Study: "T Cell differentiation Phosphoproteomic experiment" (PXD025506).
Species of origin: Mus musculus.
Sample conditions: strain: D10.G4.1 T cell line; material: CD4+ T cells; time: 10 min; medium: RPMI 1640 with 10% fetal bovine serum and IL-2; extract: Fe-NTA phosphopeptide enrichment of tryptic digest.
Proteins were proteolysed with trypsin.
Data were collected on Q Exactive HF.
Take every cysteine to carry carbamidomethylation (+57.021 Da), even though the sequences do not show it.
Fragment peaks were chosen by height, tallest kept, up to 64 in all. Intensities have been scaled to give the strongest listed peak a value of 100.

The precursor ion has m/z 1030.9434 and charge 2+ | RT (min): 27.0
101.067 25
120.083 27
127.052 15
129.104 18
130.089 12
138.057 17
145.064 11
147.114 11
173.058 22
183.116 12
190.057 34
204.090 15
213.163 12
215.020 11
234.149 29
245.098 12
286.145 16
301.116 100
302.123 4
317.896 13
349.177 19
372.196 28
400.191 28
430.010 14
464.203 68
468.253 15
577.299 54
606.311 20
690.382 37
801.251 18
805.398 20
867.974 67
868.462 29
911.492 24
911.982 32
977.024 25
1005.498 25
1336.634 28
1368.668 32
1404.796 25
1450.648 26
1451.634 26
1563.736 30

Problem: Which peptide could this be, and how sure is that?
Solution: GDQVLNFS[+79.9663]DAEDLIDDSK, 99%

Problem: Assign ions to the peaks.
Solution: 301.116 = b3 | 464.203 = y4 | 577.299 = y5 | 690.382 = y6 | 1563.736 = y14-H3PO4 | 234.149 = y2 | 400.191 = b4 | 372.196 = a4 | 1336.634 = y12-H3PO4 | 120.083 = immonium F | 1450.648 = y13-H3PO4 | 1005.498 = y9 | 173.058 = b2 | 805.398 = y7 | 349.177 = y3 | 129.104 = y1-H2O | 130.089 = y1-NH3 | 147.114 = y1 | 145.064 = a2